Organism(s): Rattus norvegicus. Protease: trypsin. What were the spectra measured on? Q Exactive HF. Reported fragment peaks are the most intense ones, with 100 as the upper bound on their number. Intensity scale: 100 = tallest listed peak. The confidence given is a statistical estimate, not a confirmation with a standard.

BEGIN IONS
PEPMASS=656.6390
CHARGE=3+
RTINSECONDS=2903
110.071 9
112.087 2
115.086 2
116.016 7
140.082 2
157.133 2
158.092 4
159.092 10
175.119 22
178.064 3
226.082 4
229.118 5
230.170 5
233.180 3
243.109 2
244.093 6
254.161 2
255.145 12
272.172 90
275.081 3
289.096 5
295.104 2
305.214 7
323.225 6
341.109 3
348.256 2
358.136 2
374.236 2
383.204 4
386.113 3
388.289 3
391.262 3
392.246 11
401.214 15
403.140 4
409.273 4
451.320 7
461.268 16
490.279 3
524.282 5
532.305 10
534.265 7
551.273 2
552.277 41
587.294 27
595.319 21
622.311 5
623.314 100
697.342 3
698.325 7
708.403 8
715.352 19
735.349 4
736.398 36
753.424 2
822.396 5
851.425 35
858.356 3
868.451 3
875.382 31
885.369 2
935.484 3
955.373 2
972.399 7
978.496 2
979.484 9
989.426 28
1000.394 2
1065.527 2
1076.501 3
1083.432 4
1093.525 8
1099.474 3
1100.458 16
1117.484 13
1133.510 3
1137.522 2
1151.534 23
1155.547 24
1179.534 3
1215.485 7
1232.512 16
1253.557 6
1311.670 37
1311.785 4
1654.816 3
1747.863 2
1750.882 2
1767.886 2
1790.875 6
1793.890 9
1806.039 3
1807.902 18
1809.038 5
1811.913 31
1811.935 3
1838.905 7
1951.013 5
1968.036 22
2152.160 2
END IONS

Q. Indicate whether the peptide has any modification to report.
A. Yes, the peptide carries a TMTpro tag on the N-terminus, carbamidomethylation on C2 and carbamidomethylation on C8.

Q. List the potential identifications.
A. {"[+304.2071]-SC[+57.0215]ALDQNC[+57.0215]QWEPR": "99%"}

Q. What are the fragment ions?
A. immonium R-NH3 at 112.087, y1-NH3 at 158.092, immonium W at 159.092, y1 at 175.119, LD internal at 229.118, QN internal at 243.109, DQ internal at 244.093, y2-H2O at 254.161, y2-NH3 at 255.145, y2 at 272.172, NC[+57.0215] internal at 275.081, C[+57.0215]Q internal at 289.096, cleaved tag at 305.214, DQN internal at 358.136, y3-H2O at 383.204, b1 at 392.246, y3 at 401.214, QNC[+57.0215] internal at 403.140, a2 at 524.282, b2-H2O at 534.265, b2 at 552.277, y4 at 587.294, a3 at 595.319, b3 at 623.314, y5-H2O at 697.342, y5-NH3 at 698.325, a4 at 708.403, y5 at 715.352, b4 at 736.398, b5 at 851.425, y6-NH3 at 858.356, y6 at 875.382, y7-NH3 at 972.399, b6 at 979.484, y7 at 989.426, a7 at 1065.527, b7-NH3 at 1076.501, b7 at 1093.525, y8-H2O at 1099.474, y8-NH3 at 1100.458, y8 at 1117.484, y9-NH3 at 1215.485, y9 at 1232.512, b8 at 1253.557

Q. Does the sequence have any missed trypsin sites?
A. There are none.